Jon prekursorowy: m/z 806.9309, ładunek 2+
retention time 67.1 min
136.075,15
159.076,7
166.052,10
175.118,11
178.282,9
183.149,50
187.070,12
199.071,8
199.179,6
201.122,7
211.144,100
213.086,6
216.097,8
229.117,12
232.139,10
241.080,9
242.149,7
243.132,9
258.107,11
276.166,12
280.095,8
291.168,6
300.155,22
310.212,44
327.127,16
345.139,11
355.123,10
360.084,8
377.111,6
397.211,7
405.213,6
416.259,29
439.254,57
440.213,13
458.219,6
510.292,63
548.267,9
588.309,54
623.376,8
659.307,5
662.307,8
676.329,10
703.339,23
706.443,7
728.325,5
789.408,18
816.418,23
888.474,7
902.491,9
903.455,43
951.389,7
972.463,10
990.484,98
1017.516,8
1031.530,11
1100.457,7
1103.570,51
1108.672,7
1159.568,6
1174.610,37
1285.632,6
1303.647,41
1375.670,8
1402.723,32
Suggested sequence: [Delta:H(2)C(2)]-LAVEALSSLDGDLAGR (prob. 0.90)
Modifications: an acetaldehyde adduct on the N-terminus | Precursor error: +0.3 ppm | Bonds covered: 12 of 15 | Neutral mass: 1611.847 Da | Order not shown by the fragments: L1-A2, G11-D12, L13-A14
Ion assignments: 211.144 = b2 | 990.484 = y10 | 510.292 = b5 | 439.254 = b4 | 588.309 = y6 | 1103.570 = y11 | 183.149 = a2 | 310.212 = b3 | 903.455 = y9 | 1303.647 = y13 | 1174.610 = y12 | 1402.723 = y14 | 416.259 = y4 | 703.339 = y7 | 816.418 = y8 | 300.155 = int AVE | 229.117 = int VE | 175.118 = y1 | 232.139 = y2 | 972.463 = y10-18 | 623.376 = b6 | 242.149 = int LAG | 201.122 = int LS | 1285.632 = y13-18

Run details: Proteolytic enzyme: trypsin. These are HCD spectra acquired on Orbitrap Fusion Lumos.